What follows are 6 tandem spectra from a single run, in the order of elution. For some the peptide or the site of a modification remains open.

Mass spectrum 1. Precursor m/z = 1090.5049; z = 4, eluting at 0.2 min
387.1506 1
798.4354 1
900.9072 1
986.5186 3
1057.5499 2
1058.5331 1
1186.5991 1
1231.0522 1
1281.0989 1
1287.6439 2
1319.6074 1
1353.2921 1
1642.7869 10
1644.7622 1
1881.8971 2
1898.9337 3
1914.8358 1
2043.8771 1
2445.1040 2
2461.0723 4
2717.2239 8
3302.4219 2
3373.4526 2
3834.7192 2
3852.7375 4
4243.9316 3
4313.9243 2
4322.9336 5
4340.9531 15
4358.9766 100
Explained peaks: nothing assigned
Best match: unidentified

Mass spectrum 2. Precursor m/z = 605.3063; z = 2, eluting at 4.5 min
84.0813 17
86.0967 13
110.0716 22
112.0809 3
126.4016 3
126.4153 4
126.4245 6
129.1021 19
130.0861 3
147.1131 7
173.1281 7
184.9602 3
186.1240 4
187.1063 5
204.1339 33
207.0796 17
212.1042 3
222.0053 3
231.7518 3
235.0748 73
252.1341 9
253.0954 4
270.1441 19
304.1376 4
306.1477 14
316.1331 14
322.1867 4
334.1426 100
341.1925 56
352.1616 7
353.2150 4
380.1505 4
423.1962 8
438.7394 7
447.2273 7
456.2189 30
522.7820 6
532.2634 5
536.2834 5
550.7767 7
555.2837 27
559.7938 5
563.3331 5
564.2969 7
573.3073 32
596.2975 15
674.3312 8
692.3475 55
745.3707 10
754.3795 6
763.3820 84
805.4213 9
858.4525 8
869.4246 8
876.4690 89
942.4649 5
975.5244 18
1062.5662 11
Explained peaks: nothing assigned
Best match: unassigned

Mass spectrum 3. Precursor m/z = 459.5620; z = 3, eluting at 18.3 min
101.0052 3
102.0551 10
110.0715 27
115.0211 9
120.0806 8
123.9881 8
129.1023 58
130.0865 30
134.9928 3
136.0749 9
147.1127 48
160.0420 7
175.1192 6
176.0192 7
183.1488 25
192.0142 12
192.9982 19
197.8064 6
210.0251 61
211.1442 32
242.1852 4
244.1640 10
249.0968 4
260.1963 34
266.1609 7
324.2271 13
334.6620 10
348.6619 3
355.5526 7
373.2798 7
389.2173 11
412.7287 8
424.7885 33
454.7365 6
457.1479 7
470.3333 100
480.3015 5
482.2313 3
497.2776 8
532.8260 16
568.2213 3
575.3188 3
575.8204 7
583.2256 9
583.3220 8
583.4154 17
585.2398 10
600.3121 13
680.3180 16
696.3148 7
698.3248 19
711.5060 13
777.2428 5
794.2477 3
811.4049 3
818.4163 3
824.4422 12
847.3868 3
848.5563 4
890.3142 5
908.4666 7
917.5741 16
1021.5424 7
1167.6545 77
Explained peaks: nothing assigned
Best match: no reliable match

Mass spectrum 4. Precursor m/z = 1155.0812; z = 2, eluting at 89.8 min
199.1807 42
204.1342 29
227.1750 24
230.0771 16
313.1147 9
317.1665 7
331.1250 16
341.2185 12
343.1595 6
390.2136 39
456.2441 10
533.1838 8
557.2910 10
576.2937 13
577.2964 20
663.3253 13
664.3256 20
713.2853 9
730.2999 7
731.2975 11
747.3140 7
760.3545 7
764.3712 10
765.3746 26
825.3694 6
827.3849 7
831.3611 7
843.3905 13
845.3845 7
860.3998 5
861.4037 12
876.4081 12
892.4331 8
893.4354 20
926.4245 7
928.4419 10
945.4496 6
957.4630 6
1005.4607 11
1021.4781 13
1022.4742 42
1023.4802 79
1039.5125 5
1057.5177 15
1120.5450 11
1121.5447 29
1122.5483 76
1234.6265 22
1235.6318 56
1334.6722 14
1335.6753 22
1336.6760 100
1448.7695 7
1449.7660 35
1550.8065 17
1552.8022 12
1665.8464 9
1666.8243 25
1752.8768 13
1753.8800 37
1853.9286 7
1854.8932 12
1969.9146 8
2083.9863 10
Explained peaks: nothing assigned
Best match: unassigned
Some peaks fit a peptide that may have been co-isolated: LINDTSDTLTLVEQTSWWGK (2+, m/z 1154.08): 204.1342 [y2] | 227.1750 [b2] | 341.2185 [b3] | 390.2136 [y3] | 456.2441 [b4] | 557.2910 [b5] | 576.2937 [y4] | 663.3253 [y5] | 764.3712 [y6] | 860.3998 [b8] | 892.4331 [y7] | 1021.4781 [y8] | 1120.5450 [y9] | 1334.6722 [y11]

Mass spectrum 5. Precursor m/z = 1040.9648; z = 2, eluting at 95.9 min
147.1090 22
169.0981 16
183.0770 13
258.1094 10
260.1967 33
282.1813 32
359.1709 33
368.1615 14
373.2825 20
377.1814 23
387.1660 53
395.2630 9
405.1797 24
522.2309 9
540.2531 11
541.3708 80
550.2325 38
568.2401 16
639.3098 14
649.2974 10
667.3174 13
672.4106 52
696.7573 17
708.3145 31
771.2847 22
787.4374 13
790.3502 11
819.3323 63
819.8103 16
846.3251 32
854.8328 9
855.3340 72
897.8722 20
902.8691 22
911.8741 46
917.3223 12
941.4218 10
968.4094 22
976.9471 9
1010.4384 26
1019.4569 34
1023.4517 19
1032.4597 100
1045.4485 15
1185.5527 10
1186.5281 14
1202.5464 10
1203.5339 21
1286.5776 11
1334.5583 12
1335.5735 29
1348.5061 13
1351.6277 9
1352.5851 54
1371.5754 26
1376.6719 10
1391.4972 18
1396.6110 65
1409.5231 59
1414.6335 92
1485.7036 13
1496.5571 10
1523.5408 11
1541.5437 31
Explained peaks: nothing assigned
Best match: none found

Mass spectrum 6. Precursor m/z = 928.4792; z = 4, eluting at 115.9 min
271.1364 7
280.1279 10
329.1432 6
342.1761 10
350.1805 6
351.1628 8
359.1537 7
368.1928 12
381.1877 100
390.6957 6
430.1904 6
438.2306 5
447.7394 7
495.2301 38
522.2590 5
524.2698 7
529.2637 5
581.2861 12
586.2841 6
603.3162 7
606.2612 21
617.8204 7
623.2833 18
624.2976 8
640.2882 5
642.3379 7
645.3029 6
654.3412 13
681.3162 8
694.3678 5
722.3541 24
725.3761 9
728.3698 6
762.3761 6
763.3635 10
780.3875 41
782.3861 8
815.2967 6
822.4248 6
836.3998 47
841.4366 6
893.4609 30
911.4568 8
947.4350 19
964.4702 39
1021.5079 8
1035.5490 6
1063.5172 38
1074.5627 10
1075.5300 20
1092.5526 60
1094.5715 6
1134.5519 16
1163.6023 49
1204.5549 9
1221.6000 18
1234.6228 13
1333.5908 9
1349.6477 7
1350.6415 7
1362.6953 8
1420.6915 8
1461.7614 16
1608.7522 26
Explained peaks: nothing assigned
Best match: unidentified

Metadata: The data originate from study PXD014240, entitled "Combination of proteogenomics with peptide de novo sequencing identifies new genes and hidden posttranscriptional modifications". Organism of origin: Sordaria macrospora. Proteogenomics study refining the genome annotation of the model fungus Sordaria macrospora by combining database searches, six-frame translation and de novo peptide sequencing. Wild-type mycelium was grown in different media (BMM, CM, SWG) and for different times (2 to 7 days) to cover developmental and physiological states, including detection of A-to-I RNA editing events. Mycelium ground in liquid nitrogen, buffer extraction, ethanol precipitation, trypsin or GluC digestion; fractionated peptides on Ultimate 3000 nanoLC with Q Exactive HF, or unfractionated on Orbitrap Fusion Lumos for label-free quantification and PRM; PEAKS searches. For digestion, trypsin was used.